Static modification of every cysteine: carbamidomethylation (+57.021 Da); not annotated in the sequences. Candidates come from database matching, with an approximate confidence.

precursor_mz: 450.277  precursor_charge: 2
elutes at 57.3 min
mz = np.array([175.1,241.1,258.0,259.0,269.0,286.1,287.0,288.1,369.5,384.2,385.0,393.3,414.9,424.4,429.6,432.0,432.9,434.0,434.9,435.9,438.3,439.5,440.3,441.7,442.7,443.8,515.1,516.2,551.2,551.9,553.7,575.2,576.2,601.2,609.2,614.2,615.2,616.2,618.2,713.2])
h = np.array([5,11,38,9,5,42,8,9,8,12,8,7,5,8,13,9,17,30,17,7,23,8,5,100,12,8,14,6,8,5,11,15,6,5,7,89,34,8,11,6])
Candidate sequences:
* WVVNLIR, 95%
PTMs: none; Elemental formula: C43H70N12O9; Monoisotopic mass: 898.5389 Da; Cleavages seen: 5 of 6; Residues whose order the peaks leave open: N4-L5
Peak assignments: 175.1 -> y1 +R, 288.1 -> y2 +I, 515.1 -> y4 +NL, 614.2 -> y5 +V, 713.2 -> y6 +V, 286.1 -> b2 +WV, 384.2 -> y3-NH3, 258.0 -> a2, 615.2 -> y5 isotope

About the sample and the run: Peptides were generated by digestion with trypsin. Ion dissociation was performed by CID. Fragment m/z values are accurate only to about 0.5.